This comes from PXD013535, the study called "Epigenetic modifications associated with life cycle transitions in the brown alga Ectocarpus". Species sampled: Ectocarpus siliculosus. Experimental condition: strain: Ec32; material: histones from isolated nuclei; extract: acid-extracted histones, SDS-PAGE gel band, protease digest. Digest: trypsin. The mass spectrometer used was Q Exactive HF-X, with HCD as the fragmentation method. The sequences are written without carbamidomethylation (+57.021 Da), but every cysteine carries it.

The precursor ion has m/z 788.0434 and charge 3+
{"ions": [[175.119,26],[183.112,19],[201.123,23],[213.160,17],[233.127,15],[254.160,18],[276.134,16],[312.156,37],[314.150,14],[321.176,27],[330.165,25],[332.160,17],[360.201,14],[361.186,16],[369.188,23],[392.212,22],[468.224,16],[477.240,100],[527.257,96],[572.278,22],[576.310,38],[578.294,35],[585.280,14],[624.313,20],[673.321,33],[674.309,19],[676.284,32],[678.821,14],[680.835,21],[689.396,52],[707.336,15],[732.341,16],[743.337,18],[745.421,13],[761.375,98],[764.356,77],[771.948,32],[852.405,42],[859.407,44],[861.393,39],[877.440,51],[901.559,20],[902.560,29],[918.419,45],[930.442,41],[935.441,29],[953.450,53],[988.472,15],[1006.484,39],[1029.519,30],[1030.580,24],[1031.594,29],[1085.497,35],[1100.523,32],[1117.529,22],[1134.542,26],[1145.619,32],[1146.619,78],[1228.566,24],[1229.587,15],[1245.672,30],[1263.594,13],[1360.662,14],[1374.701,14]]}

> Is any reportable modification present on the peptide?
No modifications to list.

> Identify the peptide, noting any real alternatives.
RPGTDPPMTFQQELGEWASSK
Match probability: 0.99
Other possibilities: none found

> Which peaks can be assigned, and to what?
321.176 y3+
392.212 y4+
578.294 y5+
707.336 y6+
764.356 y7+
877.440 y8+
1006.484 y9+
1134.542 y10+
918.419 y16++
254.160 b2+
527.257 b5+
624.313 b6+
361.186 b7++
852.405 b8+
953.450 b9+
1100.523 b10+
1228.566 b11+
678.821 b12++
743.337 b13++
988.472 y9-H2O+
1117.529 y10-NH3+
861.393 y15-NH3++
935.441 b9-H2O+
468.224 b9-H2O++
276.134 internal FQ
Further peaks fit a co-eluting peptide: LSEVDEIVLVGGSTR, charge 2, m/z 787.43; its peaks: y1+ 175.119, b2+ 201.123, b3+ 330.165, y5+ 477.240, y6+ 576.310, y7+ 689.396, y11+ 1145.619